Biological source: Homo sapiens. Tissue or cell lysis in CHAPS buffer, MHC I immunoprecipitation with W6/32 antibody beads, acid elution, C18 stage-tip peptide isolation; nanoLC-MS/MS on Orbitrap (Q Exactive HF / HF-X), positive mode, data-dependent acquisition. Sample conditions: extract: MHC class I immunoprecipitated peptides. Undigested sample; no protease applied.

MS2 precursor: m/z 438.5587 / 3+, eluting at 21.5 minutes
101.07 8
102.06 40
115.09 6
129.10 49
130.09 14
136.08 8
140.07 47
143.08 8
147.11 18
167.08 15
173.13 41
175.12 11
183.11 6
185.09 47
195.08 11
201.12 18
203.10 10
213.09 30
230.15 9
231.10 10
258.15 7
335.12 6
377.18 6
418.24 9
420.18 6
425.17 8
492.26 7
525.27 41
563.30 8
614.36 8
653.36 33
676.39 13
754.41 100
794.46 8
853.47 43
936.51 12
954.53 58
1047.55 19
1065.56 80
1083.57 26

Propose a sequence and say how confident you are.
1. ETETVTKSYQK (99%)

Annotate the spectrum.
754.41: y6
1065.56: y9-H2O
954.53: y8
129.10: y1-H2O
853.47: y7
525.27: y4
173.13: internal TV-CO
102.06: a1
653.36: y5
213.09: b2-H2O
1083.57: y9
201.12: internal TV
147.11: y1
130.09: y1-NH3
936.51: y8-H2O
231.10: b2
203.10: a2
230.15: internal TK
418.24: y7-H2O²⁺
101.07: immonium Q
136.08: immonium Y
258.15: y2-NH3
183.11: internal TV-H2O

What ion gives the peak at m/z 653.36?
The signal at m/z 653.36 is annotated y5: the last 5 residues (KSYQK), charge 1+.